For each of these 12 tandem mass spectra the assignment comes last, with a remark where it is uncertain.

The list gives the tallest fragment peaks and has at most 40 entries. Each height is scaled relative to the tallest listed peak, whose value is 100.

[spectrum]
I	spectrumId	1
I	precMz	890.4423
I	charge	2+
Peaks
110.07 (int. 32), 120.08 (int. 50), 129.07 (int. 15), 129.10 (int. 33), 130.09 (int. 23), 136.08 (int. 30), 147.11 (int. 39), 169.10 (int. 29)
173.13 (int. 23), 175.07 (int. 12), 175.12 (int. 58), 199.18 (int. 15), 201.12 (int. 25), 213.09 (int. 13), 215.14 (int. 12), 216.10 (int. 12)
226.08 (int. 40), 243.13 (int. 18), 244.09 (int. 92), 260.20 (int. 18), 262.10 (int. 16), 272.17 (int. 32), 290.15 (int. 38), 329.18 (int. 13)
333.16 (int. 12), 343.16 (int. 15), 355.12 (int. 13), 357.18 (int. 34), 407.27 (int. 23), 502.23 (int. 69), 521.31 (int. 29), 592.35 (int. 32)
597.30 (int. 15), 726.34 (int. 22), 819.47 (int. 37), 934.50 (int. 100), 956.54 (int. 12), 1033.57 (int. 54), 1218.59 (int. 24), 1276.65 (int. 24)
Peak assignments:
147.11	y1
260.20	y2
407.27	y3
521.31	y4
592.35	y5
819.47	y7
934.50	y8
1033.57	y9
1276.65	y11
175.07	b2
129.10	y1-H2O
130.09	y1-NH3
244.09	b3-H2O
357.18	b4-H2O
173.13	internal SL-CO
201.12	internal SL
215.14	internal LE-CO
243.13	internal LE
333.16	internal ANF
343.16	internal NEV
120.08	imm. F
Sequence: SSSLENEVN(deam)NIANFIK - 95%
Molecular formula: C76H122N20O29
Matched intensity: 59%
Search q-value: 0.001
Order not shown by the fragments: S3-E5, N6-E7, N10-I11

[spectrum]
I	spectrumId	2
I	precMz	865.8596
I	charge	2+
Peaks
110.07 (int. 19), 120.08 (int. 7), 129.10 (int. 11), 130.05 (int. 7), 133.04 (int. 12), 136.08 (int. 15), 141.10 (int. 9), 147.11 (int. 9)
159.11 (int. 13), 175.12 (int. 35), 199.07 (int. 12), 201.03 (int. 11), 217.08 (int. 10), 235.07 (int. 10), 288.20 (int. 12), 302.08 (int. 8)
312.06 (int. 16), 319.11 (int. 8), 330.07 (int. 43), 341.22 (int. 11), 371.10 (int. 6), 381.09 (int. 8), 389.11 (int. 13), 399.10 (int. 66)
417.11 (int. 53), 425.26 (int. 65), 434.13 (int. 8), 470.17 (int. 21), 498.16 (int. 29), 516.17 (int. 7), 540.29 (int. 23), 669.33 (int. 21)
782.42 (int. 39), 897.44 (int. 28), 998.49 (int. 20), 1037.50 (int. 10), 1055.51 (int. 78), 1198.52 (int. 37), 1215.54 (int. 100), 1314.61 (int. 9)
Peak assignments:
175.12	y1
288.20	y2
425.26	y3
540.29	y4
669.33	y5
782.42	y6
897.44	y7
998.49	y8
1055.51	y9
1215.54	y10
1314.61	y11
201.03	b2
330.07	b3
417.11	b4
516.17	b5
1037.50	y9-H2O
1198.52	y10-NH3
312.06	b3-H2O
399.10	b4-H2O
498.16	b5-H2O
302.08	a3
389.11	a4
199.07	internal ES-H2O
217.08	internal ES
319.11	internal C(cam)GT
434.13	internal C(cam)GTD
110.07	imm. H
133.04	imm. C(cam)
Sequence: C(pyrocam)GESVC(cam)GTDLEDHIR - 75%

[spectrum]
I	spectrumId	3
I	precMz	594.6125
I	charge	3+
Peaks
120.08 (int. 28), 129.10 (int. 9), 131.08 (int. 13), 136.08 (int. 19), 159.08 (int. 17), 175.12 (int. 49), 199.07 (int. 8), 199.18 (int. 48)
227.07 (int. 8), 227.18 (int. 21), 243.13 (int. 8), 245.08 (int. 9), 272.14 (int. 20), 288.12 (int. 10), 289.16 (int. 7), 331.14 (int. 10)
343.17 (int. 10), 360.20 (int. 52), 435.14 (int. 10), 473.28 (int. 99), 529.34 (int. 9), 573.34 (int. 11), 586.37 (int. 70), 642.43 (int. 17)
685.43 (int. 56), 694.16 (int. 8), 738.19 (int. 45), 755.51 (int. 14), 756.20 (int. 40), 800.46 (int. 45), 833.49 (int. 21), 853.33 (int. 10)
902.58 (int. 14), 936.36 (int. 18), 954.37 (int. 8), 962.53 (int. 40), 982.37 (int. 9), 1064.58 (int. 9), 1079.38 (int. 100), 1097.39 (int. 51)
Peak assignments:
175.12	y1
289.16	y2
360.20	y3
473.28	y4
586.37	y5
685.43	y6
800.46	y7
245.08	b2
756.20	b7
982.37	b9
1097.39	b10
272.14	y2-NH3
343.17	y3-NH3
227.07	b2-H2O
738.19	b7-H2O
1079.38	b10-H2O
288.12	a3
954.37	a9
199.18	internal LI-CO
227.18	internal LI
Sequence: EDATADDLIDVILANR, carrying a calcium ion in place of two protons (+37.947 Da) at an undetermined site - 90%

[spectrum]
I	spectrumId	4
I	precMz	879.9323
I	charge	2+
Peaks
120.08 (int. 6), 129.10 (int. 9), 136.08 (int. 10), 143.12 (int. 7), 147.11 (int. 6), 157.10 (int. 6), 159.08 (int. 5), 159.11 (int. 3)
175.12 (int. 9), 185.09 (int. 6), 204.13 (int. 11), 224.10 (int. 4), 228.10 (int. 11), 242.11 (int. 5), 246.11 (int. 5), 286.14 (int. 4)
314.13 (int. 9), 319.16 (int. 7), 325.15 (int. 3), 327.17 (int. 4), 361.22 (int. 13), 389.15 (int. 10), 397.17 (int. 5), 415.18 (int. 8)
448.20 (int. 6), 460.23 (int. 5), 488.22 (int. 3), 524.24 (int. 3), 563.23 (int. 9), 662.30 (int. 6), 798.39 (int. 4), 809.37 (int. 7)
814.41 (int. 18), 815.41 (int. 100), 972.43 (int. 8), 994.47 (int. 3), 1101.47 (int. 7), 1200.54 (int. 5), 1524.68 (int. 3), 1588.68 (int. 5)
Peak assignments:
147.11	y1
524.24	y4
994.47	y8
159.08	b2
246.11	b3
129.10	y1-H2O
228.10	b3-H2O
327.17	b4-H2O
120.08	imm. F
Sequence: SASVTATFILEDM(ox)TEK - 70%

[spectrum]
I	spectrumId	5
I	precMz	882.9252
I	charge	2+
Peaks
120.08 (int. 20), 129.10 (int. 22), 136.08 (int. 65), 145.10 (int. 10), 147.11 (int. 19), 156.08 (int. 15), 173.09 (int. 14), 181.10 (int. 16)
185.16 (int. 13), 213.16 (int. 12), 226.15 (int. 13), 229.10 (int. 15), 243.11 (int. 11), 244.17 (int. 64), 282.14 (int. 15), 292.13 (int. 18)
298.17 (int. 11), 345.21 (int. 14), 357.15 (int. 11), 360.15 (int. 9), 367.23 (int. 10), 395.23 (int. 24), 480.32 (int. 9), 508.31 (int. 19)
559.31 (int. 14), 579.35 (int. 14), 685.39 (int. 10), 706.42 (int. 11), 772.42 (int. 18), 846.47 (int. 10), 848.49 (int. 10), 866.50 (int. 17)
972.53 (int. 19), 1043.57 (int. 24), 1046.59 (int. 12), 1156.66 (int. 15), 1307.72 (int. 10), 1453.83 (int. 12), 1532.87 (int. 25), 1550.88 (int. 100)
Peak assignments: no assignments
Sequence: none found

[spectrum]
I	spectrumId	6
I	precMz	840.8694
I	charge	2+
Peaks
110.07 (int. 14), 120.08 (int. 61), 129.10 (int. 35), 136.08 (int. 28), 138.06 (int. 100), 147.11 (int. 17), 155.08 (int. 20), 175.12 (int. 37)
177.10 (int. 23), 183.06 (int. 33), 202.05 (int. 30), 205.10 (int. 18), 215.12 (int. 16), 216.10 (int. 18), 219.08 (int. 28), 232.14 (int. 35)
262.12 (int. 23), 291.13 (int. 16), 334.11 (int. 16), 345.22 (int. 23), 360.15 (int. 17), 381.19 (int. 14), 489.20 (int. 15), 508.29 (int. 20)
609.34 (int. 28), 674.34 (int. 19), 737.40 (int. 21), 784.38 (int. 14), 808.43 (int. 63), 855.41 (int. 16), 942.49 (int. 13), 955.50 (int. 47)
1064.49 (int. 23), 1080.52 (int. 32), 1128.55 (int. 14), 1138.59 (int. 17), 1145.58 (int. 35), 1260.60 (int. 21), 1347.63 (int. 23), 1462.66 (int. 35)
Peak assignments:
175.12	y1
232.14	y2
345.22	y3
508.29	y4
609.34	y5
737.40	y6
808.43	y7
955.50	y8
1145.58	y9
1260.60	y10
1347.63	y11
1462.66	y12
219.08	b2
334.11	b3
1128.55	y9-NH3
155.08	b2-CH4SO
120.08	imm. F
136.08	imm. Y
Sequence: AM(ox)DSDW(kyn)FAQTYLGR - 90%
Molecular formula: C73H105N19O25S
Matched intensity: 51%
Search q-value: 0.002
Order not shown by the fragments: A1-M2

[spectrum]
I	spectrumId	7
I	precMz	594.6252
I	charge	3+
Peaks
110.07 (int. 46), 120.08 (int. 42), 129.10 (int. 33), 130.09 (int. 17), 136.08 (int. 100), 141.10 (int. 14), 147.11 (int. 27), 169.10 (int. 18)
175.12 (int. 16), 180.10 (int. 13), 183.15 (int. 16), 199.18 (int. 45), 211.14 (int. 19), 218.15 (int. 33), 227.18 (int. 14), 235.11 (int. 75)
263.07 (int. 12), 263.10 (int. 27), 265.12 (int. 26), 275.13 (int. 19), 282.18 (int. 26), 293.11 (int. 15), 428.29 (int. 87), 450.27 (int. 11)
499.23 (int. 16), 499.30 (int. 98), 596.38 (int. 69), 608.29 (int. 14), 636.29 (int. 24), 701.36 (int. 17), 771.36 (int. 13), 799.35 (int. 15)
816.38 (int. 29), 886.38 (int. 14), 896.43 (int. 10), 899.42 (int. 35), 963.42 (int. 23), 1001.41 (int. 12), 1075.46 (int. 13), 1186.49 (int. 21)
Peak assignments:
147.11	y1
218.15	y2
428.29	y4
596.38	y6
263.10	b2
499.23	b4
636.29	b5
799.35	b6
886.38	b7
1001.41	b8
1186.49	b10
129.10	y1-H2O
130.09	y1-NH3
235.11	a2
608.29	a5
771.36	a6
141.10	internal PA-CO
169.10	internal PA
183.15	internal PL-CO
211.14	internal PL
275.13	internal HH
282.18	internal APL
450.27	internal PAPLA
110.07	imm. H
120.08	imm. F
136.08	imm. Y
Sequence: DFVHHYSN(deam)GQPAPLAK - 98%
Molecular formula: C81H116N22O24
Matched intensity: 69%
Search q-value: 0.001
Order not shown by the fragments: D1-F2, V3-H4, G9-Q10, P11-A12, P13-L14

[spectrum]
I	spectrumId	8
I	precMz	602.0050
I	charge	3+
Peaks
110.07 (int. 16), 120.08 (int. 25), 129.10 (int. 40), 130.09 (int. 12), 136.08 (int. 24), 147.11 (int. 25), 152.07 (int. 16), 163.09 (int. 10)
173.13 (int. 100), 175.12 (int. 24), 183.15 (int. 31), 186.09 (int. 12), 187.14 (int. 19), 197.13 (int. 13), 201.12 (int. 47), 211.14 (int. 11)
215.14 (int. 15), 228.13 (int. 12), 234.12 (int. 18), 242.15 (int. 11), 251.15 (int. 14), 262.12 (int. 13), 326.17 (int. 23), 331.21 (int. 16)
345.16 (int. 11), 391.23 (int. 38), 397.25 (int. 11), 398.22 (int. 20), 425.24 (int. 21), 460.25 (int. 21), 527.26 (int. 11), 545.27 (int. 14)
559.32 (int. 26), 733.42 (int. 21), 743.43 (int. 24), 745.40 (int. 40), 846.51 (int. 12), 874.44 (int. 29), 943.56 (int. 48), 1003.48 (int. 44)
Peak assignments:
147.11	y1
391.23	y3
733.42	y6
846.51	y7
943.56	y8
262.12	b2
129.10	y1-H2O
130.09	y1-NH3
345.16	b3-H2O
545.27	b5-H2O
163.09	a1
234.12	a2
326.17	internal PID
425.24	internal PIDV
120.08	imm. F
Sequence: W(kyn)ATLSIGQPIDVKPFK - 40%

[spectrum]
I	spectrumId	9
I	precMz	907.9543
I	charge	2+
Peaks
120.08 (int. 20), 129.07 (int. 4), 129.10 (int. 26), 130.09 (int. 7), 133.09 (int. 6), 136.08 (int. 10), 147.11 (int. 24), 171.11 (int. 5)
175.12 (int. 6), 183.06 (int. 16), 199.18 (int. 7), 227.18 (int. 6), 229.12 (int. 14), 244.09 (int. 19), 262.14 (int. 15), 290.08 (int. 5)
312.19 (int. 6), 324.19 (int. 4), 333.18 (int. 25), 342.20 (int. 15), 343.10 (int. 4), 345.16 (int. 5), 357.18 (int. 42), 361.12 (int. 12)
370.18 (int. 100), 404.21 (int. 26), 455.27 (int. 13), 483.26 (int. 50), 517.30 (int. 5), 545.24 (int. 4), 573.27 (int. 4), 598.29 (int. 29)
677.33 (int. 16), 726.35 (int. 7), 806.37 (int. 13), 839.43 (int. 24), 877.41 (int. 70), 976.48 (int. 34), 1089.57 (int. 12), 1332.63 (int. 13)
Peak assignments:
147.11	y1
262.14	y2
333.18	y3
404.21	y4
517.30	y5
677.33	y6
806.37	y7
877.41	y8
976.48	y9
1089.57	y10
1332.63	y12
370.18	b3
483.26	b4
598.29	b5
726.35	b6
839.43	b7
129.10	y1-H2O
130.09	y1-NH3
455.27	a4
171.11	internal VA
199.18	internal LL-CO
227.18	internal LL
229.12	internal LD
244.09	internal DQ
290.08	internal EC(cam)
342.20	internal LLD
343.10	internal AEC(cam)-H2O
345.16	internal C(cam)LA
357.18	internal LDQ
361.12	internal AEC(cam)
Sequence: C(pyrocam)LLLDQLVAEC(cam)LAADK - 70%

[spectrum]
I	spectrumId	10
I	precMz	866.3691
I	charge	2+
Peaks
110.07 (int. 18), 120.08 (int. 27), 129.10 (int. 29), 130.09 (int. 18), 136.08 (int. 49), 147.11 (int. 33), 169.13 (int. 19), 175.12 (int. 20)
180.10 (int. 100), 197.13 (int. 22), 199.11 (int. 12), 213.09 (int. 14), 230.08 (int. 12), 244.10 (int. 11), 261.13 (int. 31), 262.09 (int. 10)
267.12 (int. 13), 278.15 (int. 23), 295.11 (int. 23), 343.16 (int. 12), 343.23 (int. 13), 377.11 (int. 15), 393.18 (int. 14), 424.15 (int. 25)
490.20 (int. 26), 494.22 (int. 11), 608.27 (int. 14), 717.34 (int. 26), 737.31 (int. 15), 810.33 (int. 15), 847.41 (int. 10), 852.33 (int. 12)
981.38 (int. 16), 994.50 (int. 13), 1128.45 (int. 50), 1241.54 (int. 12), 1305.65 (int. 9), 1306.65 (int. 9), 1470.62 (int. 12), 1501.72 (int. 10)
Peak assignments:
147.11	y1
278.15	y2
393.18	y3
494.22	y4
608.27	y5
737.31	y6
852.33	y7
981.38	y8
1128.45	y9
1241.54	y10
1470.62	y12
261.13	b2
490.20	b4
129.10	y1-H2O
130.09	y1-NH3
197.13	b2-CH4SO
343.16	internal NDI
377.11	internal M(ox)ND
120.08	imm. F
Sequence: LM(ox)NDIFEDENTDMK selected as M+1 - 99%
Molecular formula: C71H111N17O29S2
Matched intensity: 48%
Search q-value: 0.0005
From protein: SFRICE_022587 (SFRICE_022587, A0A2H1VZJ9)
Location: 287-300
Order not shown by the fragments: L1-M2, N3-D4

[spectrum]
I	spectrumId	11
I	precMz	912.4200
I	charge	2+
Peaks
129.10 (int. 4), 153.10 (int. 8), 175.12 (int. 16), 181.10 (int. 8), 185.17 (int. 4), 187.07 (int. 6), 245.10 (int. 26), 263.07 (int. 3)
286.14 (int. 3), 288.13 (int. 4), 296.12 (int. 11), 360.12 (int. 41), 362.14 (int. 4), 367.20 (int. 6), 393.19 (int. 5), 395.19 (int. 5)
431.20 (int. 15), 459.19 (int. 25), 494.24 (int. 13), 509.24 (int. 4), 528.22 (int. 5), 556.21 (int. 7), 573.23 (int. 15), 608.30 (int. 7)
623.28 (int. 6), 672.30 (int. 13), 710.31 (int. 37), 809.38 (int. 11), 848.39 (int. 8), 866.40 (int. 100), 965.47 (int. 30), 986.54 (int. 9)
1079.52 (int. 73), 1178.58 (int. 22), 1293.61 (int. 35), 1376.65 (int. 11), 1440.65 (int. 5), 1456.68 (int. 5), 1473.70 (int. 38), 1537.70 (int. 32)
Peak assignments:
175.12	y1
393.19	y3
494.24	y4
623.28	y5
710.31	y6
809.38	y7
866.40	y8
965.47	y9
1079.52	y10
1178.58	y11
1293.61	y12
1440.65	y13
1537.70	y14
187.07	b2
286.14	b3
848.39	y8-H2O
1376.65	y13-CH4SO
1473.70	y14-CH4SO
245.10	internal PM(ox)
263.07	internal M(ox)D
360.12	internal PM(ox)D
362.14	internal M(ox)DV
459.19	internal DVPM(ox)
573.23	internal PM(ox)DVN
672.30	internal PM(ox)DVNV
Sequence: ADVPM(ox)DVNVGVSETSMR selected as M+1 - 99%
Molecular formula: C73H123N21O29S2
Matched intensity: 85%
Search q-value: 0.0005
Order not shown by the fragments: A1-D2, S15-M16

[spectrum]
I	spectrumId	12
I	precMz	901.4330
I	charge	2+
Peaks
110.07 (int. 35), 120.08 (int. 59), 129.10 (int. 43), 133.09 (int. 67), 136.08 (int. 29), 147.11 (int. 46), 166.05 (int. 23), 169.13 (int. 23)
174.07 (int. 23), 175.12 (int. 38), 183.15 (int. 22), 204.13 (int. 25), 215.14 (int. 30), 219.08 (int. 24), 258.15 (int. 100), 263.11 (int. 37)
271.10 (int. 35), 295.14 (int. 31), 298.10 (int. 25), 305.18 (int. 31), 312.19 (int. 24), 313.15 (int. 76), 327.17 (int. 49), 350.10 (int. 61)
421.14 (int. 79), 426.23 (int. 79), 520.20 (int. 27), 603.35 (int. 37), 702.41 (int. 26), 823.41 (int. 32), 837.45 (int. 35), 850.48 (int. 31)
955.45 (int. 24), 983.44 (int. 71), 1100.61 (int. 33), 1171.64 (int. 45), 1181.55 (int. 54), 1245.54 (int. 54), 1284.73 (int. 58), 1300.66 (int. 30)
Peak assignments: no assignments
Sequence: no reliable match

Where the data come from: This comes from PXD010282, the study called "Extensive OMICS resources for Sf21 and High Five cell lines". The study covers Spodoptera frugiperda and Trichoplusia ni. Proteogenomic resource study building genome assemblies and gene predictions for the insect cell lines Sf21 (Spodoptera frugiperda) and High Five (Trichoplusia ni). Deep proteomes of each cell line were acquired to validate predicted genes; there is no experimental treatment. Digestion protease: trypsin. Fragment m/z values are singly charged equivalents where a charge could be assigned, and as recorded otherwise.